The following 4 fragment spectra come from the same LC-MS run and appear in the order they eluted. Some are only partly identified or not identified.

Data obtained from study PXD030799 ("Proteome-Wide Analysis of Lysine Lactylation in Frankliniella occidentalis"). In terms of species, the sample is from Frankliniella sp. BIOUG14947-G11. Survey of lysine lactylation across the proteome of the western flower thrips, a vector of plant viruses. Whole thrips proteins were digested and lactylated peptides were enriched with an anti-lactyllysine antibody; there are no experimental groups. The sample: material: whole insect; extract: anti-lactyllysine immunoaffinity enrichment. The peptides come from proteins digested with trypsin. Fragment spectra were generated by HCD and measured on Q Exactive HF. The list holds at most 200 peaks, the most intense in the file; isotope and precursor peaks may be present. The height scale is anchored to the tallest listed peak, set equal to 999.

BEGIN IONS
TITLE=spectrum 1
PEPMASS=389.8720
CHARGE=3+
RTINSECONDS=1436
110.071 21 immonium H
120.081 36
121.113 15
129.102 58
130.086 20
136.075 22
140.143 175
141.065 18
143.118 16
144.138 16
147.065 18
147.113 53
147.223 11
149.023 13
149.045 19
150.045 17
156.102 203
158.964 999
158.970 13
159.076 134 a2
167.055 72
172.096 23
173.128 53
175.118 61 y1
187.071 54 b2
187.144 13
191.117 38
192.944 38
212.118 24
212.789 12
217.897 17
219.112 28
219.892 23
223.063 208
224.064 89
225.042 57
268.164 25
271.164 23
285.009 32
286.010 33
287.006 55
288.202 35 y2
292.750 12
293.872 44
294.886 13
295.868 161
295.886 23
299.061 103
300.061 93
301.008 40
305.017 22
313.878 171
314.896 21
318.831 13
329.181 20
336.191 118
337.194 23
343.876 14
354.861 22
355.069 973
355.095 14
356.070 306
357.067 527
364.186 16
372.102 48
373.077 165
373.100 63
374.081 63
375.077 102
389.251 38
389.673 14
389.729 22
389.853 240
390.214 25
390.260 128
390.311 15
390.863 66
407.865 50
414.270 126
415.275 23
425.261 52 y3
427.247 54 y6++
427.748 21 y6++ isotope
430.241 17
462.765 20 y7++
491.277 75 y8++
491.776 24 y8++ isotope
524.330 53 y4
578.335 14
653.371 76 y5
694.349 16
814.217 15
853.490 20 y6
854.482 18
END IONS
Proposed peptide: DAGAK[+72.0211]EVHIR (confidence 0.40)

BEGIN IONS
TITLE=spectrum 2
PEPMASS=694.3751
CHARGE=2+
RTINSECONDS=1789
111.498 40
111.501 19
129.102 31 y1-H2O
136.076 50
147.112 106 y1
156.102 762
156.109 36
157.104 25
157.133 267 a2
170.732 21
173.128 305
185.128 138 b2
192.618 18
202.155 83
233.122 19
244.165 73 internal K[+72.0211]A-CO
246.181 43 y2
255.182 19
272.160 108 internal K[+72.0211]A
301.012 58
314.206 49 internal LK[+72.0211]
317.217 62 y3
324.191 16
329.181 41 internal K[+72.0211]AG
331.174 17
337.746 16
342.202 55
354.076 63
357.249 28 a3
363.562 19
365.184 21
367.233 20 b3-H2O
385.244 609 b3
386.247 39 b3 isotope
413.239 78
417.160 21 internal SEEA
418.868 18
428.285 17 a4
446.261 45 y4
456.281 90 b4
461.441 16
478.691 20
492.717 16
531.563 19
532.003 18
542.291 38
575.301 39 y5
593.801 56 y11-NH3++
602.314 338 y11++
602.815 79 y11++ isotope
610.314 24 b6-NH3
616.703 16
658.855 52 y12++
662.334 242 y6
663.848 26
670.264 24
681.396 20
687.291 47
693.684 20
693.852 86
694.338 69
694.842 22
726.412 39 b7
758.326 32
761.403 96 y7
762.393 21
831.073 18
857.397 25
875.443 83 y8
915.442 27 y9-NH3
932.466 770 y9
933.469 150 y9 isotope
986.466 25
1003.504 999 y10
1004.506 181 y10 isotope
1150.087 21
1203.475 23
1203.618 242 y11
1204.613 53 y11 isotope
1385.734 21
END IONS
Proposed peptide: ALK[+72.0211]AGNVSEEAVK (confidence 0.90)
PTMs: lactylation on K3
Elemental formula: C59H102N16O22
Protein match: Cytochrome b-c1 complex subunit 2, mitochondrial (LOC113211548, A0A6J1SWX1)

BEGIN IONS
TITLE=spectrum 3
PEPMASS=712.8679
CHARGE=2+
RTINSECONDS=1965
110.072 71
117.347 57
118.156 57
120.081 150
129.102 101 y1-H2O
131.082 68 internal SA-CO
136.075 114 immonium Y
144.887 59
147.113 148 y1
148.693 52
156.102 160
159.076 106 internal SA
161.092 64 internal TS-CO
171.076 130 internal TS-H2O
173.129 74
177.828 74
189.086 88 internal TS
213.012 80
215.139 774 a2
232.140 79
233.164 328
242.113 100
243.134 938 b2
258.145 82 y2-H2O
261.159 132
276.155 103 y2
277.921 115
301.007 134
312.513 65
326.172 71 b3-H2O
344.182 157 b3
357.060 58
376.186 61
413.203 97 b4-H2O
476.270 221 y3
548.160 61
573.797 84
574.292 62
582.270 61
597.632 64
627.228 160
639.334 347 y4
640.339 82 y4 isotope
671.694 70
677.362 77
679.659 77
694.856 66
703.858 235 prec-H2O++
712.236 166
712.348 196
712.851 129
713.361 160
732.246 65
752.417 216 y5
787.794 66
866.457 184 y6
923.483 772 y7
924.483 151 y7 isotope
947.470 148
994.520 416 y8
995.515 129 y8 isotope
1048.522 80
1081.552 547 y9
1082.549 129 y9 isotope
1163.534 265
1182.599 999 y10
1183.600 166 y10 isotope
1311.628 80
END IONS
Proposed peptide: LETSAGNLYK[+72.0211]EK (confidence 0.90)
PTMs: lactylation on K10
Elemental formula: C62H101N15O23

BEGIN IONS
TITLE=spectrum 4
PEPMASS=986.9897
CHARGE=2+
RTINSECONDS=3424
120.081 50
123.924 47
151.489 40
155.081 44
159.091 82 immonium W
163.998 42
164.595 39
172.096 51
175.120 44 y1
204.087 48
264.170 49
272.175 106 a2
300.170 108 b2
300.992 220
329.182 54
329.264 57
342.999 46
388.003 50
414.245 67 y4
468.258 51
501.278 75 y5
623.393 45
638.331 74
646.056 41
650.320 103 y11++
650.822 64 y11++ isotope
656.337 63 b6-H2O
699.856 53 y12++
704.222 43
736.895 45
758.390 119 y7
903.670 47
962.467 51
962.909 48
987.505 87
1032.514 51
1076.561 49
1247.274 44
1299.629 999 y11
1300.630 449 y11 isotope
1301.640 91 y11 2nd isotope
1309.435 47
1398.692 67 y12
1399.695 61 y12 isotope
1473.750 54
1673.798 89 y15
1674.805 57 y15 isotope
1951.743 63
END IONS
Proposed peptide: WLSTSVPEK[+72.0211]DWASPAAR (confidence 0.35)